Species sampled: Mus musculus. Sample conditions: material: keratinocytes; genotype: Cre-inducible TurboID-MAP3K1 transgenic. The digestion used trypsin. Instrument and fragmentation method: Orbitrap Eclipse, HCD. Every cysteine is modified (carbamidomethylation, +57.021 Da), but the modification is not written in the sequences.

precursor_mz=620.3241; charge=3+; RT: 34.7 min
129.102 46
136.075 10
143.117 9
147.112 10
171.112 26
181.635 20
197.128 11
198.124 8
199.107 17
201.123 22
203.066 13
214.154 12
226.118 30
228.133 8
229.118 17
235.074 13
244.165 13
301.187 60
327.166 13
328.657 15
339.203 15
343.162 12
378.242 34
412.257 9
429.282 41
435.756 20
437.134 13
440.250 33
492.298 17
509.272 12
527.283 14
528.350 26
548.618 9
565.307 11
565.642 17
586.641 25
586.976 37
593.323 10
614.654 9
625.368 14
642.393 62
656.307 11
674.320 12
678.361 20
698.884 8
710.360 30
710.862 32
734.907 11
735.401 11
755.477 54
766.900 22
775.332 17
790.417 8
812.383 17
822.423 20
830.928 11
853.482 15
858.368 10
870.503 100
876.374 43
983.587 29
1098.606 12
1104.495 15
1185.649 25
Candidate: TPQISM(ox)SDIDLNVKGPK
P(correct): 98%
Formula: C79H135N21O28S | Calculated mass: 1857.9506 Da | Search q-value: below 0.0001 | Observed mass: 1857.950 Da
Labelled peaks: y(8) = 870.503; y(6) = 642.393; y(3) = 301.187; y(7) = 755.477; y(1)-H2O = 129.102; b(8) = 876.374; y(4) = 429.282; y(16) 3+ isotope = 586.976; y(7) 2+ = 378.242; b(4) = 440.250; y(13) 2+ isotope = 710.862; y(13) 2+ = 710.360; int. PQ = 226.118; y(9) = 983.587; y(5) = 528.350; a(2) = 171.112; y(11) = 1185.649; y(16) 3+ = 586.641; y(14) 2+ = 766.900; int. IS = 201.123; y(13)-CH4SO 2+ = 678.361; y(15)-NH3 2+ = 822.423; y(8) 2+ = 435.756; y(9) 2+ = 492.298; b(8)-CH4SO = 812.383; b(2) = 199.107; int. DI = 229.118; y(8)-NH3 = 853.482; int. PQI = 339.203; b(10) = 1104.495; b(5) = 527.283; y(6)-NH3 = 625.368; y(2) = 244.165; b(3) = 327.166; int. SM(ox) = 235.074; int. SM(ox)SD = 437.134; int. SD = 203.066; b(5)-H2O = 509.272; int. DLN = 343.162; y(10) = 1098.606; b(6) = 674.320; y(14)-CH4SO 2+ isotope = 735.401; y(14)-CH4SO 2+ = 734.907; y(15) 2+ = 830.928; b(6)-H2O = 656.307; y(1) = 147.112; y(11) 2+ = 593.323; b(8)-H2O = 858.368; prec-NH3 3+ = 614.654; y(4)-NH3 = 412.257; int. PQ-CO = 198.124; int. LN = 228.133